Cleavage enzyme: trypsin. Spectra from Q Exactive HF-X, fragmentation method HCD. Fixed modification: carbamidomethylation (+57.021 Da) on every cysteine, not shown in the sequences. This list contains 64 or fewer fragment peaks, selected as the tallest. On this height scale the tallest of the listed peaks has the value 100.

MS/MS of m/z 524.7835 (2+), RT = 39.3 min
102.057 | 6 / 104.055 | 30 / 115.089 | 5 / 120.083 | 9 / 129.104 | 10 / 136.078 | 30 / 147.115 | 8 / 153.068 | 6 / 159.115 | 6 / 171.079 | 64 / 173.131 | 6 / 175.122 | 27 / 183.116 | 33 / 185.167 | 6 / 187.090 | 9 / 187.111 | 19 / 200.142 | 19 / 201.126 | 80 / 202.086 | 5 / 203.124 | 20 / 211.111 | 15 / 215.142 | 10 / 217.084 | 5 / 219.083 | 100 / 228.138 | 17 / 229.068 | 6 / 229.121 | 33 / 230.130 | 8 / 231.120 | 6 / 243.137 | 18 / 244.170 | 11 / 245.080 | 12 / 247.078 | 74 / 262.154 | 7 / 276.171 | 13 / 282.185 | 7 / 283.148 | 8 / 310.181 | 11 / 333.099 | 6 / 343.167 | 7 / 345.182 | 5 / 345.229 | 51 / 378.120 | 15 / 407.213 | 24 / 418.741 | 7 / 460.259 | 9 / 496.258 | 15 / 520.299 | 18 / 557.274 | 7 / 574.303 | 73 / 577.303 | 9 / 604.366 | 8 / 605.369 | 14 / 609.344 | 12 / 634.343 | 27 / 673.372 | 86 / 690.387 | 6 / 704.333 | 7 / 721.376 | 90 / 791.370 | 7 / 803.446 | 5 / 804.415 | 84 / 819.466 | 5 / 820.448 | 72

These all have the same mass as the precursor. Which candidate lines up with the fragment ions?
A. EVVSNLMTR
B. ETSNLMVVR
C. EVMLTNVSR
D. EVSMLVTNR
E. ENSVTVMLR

EVVSNLMTR (A).

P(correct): 99%
Fragment annotation:
* 721.376 = y(6)
* 201.126 = a(2)
* 820.448 = y(7)
* 229.121 = b(2)
* 104.055 = M immonium
* 175.122 = y(1)
* 634.343 = y(5)
* 407.213 = y(3)
* 520.299 = y(4)
* 211.111 = b(2)-H2O
* 276.171 = y(2)
* 310.181 = b(3)-H2O
* 460.259 = y(8)++
* 102.057 = a(1)
Probable second peptide in the scan: DMMVNDGIR (2+, m/z 525.75): b(2) 247.078, y(3) 345.229, b(3) 378.120, y(5) 574.303, y(6) 673.372, y(7) 804.415